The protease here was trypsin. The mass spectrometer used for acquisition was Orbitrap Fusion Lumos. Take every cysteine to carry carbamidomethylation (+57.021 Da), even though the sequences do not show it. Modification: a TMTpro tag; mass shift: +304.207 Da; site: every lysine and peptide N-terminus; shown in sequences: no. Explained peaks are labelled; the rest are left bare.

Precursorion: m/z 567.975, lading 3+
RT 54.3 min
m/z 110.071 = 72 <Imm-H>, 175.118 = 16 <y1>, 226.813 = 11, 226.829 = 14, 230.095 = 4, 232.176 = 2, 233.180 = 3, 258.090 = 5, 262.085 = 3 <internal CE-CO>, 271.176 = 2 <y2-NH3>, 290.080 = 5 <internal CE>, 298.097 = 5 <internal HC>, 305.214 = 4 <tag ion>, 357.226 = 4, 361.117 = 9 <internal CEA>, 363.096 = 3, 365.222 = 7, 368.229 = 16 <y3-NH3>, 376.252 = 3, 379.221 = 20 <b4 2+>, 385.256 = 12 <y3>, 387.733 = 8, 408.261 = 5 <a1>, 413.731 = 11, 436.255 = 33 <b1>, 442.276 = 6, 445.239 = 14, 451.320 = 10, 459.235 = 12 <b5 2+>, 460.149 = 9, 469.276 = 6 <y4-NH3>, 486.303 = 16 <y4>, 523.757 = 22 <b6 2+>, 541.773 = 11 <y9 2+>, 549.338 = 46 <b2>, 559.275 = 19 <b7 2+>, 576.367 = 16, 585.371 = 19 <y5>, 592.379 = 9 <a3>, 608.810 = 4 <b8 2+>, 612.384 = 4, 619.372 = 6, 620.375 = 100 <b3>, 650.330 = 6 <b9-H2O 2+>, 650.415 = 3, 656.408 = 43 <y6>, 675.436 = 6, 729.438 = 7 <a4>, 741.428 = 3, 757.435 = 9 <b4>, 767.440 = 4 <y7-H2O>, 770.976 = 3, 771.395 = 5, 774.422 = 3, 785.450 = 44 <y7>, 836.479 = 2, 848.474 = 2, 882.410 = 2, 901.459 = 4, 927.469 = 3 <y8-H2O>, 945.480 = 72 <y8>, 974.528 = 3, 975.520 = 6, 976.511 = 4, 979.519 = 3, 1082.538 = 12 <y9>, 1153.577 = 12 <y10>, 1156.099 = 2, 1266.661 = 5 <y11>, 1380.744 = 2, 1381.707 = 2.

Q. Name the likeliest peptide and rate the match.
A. MLAHCEAVTPIR (0.99)